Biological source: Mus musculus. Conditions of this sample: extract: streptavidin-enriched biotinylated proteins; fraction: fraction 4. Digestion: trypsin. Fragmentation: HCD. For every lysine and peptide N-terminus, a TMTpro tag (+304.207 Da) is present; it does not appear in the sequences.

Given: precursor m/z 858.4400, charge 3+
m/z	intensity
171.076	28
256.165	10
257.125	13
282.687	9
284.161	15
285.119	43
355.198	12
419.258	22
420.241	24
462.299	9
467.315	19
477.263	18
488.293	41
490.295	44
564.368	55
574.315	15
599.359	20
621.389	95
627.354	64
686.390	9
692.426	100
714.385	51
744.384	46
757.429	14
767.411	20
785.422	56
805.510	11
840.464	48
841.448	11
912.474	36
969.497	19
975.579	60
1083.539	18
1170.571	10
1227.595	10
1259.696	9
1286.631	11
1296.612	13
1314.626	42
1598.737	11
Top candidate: DGPP[+15.9949]GPAGNSGSP[+15.9949]GNP[+15.9949]GIAGP[+15.9949]K, medium, 75%
Fragment ions: y2+ at 564.368 | y2++ at 282.687 | y3+ at 621.389 | y4+ at 692.426 | y5+ at 805.510 | y7+ at 975.579 | y7++ at 488.293 | y10+ at 1259.696 | b1+ at 420.241 | b2+ at 477.263 | b3+ at 574.315 | b5+ at 744.384 | b7+ at 912.474 | b8+ at 969.497 | b9+ at 1083.539 | b10+ at 1170.571 | b11+ at 1227.595 | b12+ at 1314.626 | b15+ at 1598.737 | b12-H2O+ at 1296.612 | a12+ at 1286.631 | int(P[+15.9949]G) at 171.076 | int(P[+15.9949]GI) at 284.161 | int(P[+15.9949]GN) at 285.119 | int(P[+15.9949]GIA) at 355.198